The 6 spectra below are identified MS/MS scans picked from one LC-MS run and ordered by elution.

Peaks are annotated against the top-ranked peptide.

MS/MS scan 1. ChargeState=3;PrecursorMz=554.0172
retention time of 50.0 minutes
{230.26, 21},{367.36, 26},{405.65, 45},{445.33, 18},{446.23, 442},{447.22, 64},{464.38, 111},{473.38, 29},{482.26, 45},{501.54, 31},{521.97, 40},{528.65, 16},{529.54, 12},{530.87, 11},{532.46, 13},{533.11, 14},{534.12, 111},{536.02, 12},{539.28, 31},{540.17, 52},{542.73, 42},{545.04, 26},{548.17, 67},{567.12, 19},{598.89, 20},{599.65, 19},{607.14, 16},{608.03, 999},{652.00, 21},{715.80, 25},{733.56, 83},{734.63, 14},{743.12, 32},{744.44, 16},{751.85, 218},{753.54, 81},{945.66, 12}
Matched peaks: {"733.56": "y(2) +K(tmt)K(tmt)", "367.36": "y(2)(2+)", "945.66": "y(4) +PD", "473.38": "y(4)(2+)", "608.03": "y(6)(2+) +IR", "446.23": "b(2) +(tmt)-TD", "464.38": "b(6)(2+) or y(4)-18(2+)", "548.17": "prec-18(3+)", "447.22": "b(2)+i", "734.63": "y(2)+i"}
Leading candidate: (tmt)-TDIRPDK(tmt)K(tmt)
Confidence: 85%
Other possibilities: n/a
Precursor mass error: +0.6 ppm; Protein's organism: Paratrimastix pyriformis

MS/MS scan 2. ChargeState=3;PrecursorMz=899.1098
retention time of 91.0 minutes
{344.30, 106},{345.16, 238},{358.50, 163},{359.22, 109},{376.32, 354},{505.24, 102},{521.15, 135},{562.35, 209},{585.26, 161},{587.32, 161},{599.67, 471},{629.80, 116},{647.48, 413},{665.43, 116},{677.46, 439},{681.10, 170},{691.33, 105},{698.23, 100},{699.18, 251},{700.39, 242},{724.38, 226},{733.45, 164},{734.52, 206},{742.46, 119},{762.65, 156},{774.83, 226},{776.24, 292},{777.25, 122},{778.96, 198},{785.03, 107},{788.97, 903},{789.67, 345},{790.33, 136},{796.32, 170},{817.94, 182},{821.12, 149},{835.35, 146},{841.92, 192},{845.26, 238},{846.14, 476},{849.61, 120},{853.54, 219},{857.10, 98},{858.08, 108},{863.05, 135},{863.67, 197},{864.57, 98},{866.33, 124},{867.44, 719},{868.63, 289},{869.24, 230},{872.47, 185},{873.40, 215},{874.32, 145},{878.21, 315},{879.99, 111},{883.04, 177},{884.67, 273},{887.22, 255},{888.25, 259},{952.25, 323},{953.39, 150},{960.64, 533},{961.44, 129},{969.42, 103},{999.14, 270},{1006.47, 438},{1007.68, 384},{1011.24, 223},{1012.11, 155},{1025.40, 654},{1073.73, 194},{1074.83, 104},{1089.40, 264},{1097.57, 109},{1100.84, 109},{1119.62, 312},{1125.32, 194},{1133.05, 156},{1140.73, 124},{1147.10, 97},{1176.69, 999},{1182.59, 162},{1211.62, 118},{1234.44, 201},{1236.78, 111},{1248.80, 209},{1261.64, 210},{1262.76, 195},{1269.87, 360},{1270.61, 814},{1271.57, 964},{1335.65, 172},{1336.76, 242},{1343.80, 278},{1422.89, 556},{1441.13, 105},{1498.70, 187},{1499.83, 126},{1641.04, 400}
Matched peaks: {"647.48": "y(5)", "776.24": "y(6) +E", "1006.47": "y(8) +TE", "1119.62": "y(9) +I", "1248.80": "y(10) +E", "1335.65": "y(11) +S", "1498.70": "y(12) +Y", "1133.05": "y(20)(2+)", "345.16": "b(1) +(tmt)-D", "969.42": "b(8)", "599.67": "b(10)(2+) +VE", "681.10": "b(11)(2+) +Y", "724.38": "b(12)(2+) +S", "788.97": "b(13)(2+) +E", "960.64": "b(16)(2+) +ITE", "1025.40": "b(17)(2+) +E", "1089.40": "b(18)(2+) +Q", "853.54": "b(7)-17", "777.25": "y(6)+i", "1499.83": "y(12)+i"}
Leading candidate: (tmt)-DSAGRPGVVEYSEITEEQAC(cam)LR
Confidence: 99%
Other possibilities: n/a
Precursor mass error: -1.7 ppm; Protein's organism: Paratrimastix pyriformis

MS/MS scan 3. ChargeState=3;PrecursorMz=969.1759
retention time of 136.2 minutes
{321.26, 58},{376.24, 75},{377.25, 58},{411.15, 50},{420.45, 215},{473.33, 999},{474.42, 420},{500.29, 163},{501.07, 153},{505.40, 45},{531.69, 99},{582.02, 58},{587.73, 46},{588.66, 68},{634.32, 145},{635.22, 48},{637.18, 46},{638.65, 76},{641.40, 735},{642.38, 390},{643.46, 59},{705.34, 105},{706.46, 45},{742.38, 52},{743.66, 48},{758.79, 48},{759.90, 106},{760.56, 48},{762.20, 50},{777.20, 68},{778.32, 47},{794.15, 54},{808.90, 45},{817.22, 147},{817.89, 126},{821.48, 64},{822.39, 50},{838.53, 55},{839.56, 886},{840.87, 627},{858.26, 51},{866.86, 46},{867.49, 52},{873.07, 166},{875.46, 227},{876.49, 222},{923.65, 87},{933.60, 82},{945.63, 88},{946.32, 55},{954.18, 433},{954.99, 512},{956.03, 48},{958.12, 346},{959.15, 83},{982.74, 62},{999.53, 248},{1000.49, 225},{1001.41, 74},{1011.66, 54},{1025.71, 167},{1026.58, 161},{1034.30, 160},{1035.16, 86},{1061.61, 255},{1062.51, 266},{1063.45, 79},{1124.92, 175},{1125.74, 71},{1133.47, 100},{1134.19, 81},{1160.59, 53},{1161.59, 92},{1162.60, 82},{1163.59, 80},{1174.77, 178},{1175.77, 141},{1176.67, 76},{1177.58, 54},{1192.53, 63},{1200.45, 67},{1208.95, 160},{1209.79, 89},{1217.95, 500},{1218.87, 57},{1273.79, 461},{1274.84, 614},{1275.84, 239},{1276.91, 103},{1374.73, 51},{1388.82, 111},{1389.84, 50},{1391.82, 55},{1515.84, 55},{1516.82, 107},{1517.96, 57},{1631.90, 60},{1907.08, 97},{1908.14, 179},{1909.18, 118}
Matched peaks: {"376.24": "y(1) +K(tmt)", "473.33": "y(2) +P", "641.40": "y(4) +PA", "321.26": "y(4)(2+)", "742.38": "y(5) +T", "839.56": "y(6) +P", "420.45": "y(6)(2+)", "999.53": "y(7) +C(cam)", "500.29": "y(7)(2+)", "1162.60": "y(8) +Y", "582.02": "y(8)(2+)", "759.90": "y(11)(2+) +QNN", "817.22": "y(12)(2+) +N", "505.40": "b(2) +(tmt)-FQ", "634.32": "b(3) +E", "705.34": "b(4) +A", "875.46": "b(6) +GL", "1061.61": "b(7) +W", "1174.77": "b(8) +L", "1273.79": "b(9) +V", "1515.84": "b(11) +NQ", "1907.08": "b(14) +NNY", "954.18": "b(14)(2+)", "1034.30": "b(15)(2+) +C(cam)", "1133.47": "b(17)(2+) +PT", "821.48": "y(6)-18", "474.42": "y(2)+i", "635.22": "b(3)+i", "642.38": "y(4)+i", "706.46": "b(4)+i", "1175.77": "b(8)+i"}
Leading candidate: (tmt)-FQEAGLWLVNQNNYC(cam)PTPAPK(tmt)
Confidence: 99%
Other possibilities: n/a
Precursor mass error: +2.1 ppm; Protein's organism: Paratrimastix pyriformis

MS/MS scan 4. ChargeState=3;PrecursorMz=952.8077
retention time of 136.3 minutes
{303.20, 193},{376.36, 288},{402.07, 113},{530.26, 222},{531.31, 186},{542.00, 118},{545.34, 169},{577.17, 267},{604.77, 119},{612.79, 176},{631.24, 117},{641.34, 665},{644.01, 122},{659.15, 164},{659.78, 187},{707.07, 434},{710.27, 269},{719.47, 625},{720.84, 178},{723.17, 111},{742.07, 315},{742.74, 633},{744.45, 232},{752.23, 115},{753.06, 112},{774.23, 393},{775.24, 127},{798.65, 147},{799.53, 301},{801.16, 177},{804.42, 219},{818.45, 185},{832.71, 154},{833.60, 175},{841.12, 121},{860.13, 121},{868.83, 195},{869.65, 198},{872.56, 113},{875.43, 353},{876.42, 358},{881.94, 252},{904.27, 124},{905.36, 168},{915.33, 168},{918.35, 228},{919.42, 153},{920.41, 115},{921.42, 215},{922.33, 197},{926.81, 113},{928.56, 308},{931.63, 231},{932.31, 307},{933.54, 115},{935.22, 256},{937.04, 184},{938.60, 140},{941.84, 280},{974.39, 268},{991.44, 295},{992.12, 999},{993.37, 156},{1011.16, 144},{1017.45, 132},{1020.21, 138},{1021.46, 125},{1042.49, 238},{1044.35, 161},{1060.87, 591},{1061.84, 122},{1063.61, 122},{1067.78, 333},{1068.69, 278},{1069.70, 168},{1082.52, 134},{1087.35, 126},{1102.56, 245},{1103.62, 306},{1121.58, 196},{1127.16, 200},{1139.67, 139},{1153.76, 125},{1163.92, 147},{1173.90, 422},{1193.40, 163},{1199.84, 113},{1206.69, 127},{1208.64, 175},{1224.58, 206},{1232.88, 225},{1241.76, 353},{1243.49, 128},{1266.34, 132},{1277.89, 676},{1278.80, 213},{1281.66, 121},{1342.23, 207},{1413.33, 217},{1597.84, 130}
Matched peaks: {"303.20": "y(2) +QR", "402.07": "y(3) +V", "530.26": "y(4) +Q", "774.23": "y(6) +DE", "875.43": "y(7) +T", "974.39": "y(8) +V", "1102.56": "y(9) +Q", "723.17": "y(13)(2+)", "545.34": "b(3) +(tmt)-VTD", "1082.52": "b(7)", "1224.58": "b(9) +AA", "1281.66": "b(10) +G", "742.74": "b(12)(2+) +MA", "941.84": "b(16)(2+)", "991.44": "b(17)(2+) +V", "1277.89": "b(22)(2+)", "659.15": "y(5) or b(4)", "775.24": "y(6)+i"}
Leading candidate: (tmt)-VTDNM(ox)LYAAGMALSAQVTDEQVQR
Confidence: 99%
Other possibilities: n/a
Precursor mass error: +0.6 ppm; Protein's organism: Paratrimastix pyriformis

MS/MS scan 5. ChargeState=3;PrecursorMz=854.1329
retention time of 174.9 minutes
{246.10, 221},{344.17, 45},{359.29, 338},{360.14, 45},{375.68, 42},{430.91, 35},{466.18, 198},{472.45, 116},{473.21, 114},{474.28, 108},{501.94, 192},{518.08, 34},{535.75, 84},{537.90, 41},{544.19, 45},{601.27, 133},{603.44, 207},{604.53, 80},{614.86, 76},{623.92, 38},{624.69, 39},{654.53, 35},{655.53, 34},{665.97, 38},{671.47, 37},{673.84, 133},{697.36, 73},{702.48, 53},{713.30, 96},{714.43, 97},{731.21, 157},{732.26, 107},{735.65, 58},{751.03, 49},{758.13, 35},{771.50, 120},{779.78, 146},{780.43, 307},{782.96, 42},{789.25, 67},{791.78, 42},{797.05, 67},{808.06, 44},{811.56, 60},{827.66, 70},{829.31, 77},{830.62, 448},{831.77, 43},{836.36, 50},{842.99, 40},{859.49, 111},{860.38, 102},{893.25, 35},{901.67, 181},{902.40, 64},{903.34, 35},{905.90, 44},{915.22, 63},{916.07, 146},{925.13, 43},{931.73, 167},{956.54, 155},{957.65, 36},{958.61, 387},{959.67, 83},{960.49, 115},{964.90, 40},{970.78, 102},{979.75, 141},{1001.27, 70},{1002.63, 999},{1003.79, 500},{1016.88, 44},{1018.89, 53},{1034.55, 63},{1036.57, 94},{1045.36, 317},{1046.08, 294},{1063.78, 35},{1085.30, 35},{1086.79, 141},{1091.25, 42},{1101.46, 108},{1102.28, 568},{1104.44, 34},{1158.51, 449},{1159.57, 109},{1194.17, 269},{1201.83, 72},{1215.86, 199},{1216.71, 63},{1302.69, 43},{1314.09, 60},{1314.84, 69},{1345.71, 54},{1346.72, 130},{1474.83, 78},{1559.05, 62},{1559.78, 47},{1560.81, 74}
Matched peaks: {"246.10": "y(2) +AR", "359.29": "y(3) +L", "472.45": "y(4) +L", "603.44": "y(5) +M", "901.67": "y(8) +GLQ", "958.61": "y(9) +G", "1086.79": "y(10) +Q", "1215.86": "y(11) +E", "1314.84": "y(12) +V", "1559.05": "y(14) +PF", "779.78": "y(14)(2+)", "931.73": "b(7)", "1002.63": "b(8) +A", "501.94": "b(8)(2+)", "1345.71": "b(11) +PFV", "673.84": "b(11)(2+)", "1474.83": "b(12) +E", "830.62": "b(14)(2+) +QG", "979.75": "b(17)(2+) +GLQ", "1045.36": "b(18)(2+) +M", "1101.46": "b(19)(2+) +L", "1158.51": "b(20)(2+) +L", "714.43": "y(6)-17", "970.78": "b(17)-18(2+)", "713.30": "b(5) or y(6)-18", "731.21": "y(6) or y(13)(2+)", "360.14": "y(3)+i", "604.53": "y(5)+i", "959.67": "y(9)+i", "1003.79": "b(8)+i", "1216.71": "y(11)+i"}
Leading candidate: (tmt)-APSLDFAAPFVEQGGLQMLLAR
Confidence: 99%
Other possibilities: n/a
Precursor mass error: +1.8 ppm; Protein's organism: Paratrimastix pyriformis

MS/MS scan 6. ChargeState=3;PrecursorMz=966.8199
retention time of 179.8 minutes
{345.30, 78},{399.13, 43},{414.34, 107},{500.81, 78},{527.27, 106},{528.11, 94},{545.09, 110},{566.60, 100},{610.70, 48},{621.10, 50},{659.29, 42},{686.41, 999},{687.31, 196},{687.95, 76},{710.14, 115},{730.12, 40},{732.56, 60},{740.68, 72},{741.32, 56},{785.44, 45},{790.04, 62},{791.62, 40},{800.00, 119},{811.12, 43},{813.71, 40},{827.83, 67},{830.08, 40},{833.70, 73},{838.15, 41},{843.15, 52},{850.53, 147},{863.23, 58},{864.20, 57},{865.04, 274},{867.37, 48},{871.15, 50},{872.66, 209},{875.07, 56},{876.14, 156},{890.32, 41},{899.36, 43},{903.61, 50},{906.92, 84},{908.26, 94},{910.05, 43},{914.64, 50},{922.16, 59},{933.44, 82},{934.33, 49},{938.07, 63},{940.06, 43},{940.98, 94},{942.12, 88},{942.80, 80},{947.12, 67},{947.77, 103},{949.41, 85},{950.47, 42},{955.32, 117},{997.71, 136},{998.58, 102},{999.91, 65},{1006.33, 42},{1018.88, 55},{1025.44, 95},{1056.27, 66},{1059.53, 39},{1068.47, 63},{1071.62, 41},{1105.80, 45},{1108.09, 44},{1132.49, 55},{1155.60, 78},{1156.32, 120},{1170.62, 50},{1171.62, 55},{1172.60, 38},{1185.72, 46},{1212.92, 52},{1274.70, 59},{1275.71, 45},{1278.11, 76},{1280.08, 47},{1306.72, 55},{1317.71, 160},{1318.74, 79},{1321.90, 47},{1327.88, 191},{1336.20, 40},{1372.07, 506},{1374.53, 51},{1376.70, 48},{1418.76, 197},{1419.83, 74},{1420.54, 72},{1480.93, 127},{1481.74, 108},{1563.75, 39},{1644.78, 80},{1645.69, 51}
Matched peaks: {"850.53": "y(7)", "997.71": "y(8) +F", "1068.47": "y(9) +A", "1155.60": "y(10) +S", "1480.93": "y(13) +PEV", "791.62": "y(14)(2+) +T", "940.98": "y(17)(2+) +LGE", "566.60": "b(7)(2+)", "1317.71": "b(9) +GE", "1418.76": "b(10) +T", "710.14": "b(10)(2+)", "1644.78": "b(12) +PE", "872.66": "b(13)(2+) +V", "1025.44": "b(16)(2+) +SAF", "1170.62": "b(8)-18", "906.92": "b(14)-18(2+)", "942.80": "b(15)-18(2+)", "998.58": "y(8)+i", "1318.74": "b(9)+i", "1419.83": "b(10)+i", "1481.74": "y(13)+i", "1645.69": "b(12)+i"}
Leading candidate: (tmt)-DYLYSFLGETPEVSAFYNDLVAR
Confidence: 99%
Other possibilities: n/a
Precursor mass error: +1.8 ppm; Protein's organism: Paratrimastix pyriformis

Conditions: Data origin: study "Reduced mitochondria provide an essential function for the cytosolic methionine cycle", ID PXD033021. Source species: Paratrimastix pyriformis. Sample details: material: cells; tmt channels: differential centrifugation subcellular fractions (LOPIT). Cleavage enzyme: trypsin. Fragmentation was carried out by CID, with Orbitrap Fusion as the instrument. The fragment scans are low resolution (about ±0.5 m/z).